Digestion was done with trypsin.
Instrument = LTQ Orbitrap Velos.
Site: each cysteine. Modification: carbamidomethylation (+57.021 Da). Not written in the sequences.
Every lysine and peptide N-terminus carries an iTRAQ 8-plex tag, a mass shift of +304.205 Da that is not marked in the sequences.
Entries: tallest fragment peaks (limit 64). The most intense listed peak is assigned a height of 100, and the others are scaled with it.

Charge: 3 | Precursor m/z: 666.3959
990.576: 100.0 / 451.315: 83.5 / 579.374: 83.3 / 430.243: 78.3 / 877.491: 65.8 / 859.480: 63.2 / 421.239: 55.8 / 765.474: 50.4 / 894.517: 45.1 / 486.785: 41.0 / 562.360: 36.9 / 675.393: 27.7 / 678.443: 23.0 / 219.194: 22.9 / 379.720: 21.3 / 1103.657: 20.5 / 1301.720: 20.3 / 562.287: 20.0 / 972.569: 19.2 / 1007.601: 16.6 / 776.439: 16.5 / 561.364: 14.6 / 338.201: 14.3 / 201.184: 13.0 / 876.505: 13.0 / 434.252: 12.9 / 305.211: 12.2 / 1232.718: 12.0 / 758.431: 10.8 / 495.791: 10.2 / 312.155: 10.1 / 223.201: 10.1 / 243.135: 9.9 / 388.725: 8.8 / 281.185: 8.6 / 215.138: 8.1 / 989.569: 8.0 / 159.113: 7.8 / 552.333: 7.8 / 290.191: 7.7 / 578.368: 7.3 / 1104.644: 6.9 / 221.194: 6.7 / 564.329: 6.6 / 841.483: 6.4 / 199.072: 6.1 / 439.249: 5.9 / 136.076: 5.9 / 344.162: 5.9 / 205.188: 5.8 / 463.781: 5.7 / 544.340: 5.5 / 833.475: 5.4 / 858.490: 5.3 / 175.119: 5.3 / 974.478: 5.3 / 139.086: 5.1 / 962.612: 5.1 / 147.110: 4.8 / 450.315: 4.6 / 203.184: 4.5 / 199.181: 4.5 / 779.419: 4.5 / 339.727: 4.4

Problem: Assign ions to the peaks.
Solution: y1 at 451.315; y2 at 579.374; y2++ at 290.191; y3 at 678.443; y3++ at 339.727; y4 at 765.474; y5 at 894.517; y6 at 1007.601; b1 at 434.252; b3 at 675.393; b4 at 776.439; b5 at 877.491; b6 at 990.576; b7 at 1103.657; y2-H2O at 561.364; y5-H2O at 876.505; y5-NH3++ at 439.249; y6-NH3++ at 495.791; y7-NH3++ at 552.333; b4-H2O at 758.431; b5-H2O at 859.480; b6-H2O at 972.569; b9-H2O at 1301.720; int LT at 215.138; int IE at 243.135; intact tag at 305.211

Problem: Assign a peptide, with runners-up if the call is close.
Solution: EQLTTLIESVQK
Conf.: 99%

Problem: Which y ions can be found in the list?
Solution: y1, y2, y3, y4, y5 and y6.